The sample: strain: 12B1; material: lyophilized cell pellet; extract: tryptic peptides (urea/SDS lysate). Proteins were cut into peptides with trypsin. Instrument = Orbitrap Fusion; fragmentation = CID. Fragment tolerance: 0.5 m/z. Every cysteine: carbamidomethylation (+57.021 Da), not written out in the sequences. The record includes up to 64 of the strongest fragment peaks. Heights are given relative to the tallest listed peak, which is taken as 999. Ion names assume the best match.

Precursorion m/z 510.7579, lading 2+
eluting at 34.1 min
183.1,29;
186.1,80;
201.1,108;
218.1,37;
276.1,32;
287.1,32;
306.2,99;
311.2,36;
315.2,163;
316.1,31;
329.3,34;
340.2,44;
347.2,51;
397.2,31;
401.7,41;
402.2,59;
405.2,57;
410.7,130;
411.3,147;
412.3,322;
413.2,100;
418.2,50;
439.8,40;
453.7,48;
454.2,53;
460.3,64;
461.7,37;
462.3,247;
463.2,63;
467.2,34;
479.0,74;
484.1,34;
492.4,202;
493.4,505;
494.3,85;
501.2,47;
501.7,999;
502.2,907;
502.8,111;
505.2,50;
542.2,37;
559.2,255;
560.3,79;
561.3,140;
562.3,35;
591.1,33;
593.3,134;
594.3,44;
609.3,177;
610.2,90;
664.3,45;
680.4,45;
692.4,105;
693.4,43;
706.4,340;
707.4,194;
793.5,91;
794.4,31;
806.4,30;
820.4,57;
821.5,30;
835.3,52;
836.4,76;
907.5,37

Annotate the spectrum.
{"y2": 276.1, "y3": 347.2, "y4": 462.3, "y5": 561.3, "y6": 692.4, "y7": 820.4, "y7^2": 410.7, "y8": 907.5, "b2": 201.1, "b4": 460.3, "b5": 559.2, "b2-H2O": 183.1, "b3-H2O": 311.2, "b5-NH3": 542.2, "precursor-H2O^2": 501.7, "y4 iso1": 463.2, "b5 iso1": 560.3, "y5 iso1": 562.3, "y6 iso1": 693.4, "y7 iso1": 821.5}

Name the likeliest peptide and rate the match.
{"LSQMVDATR": "99%"}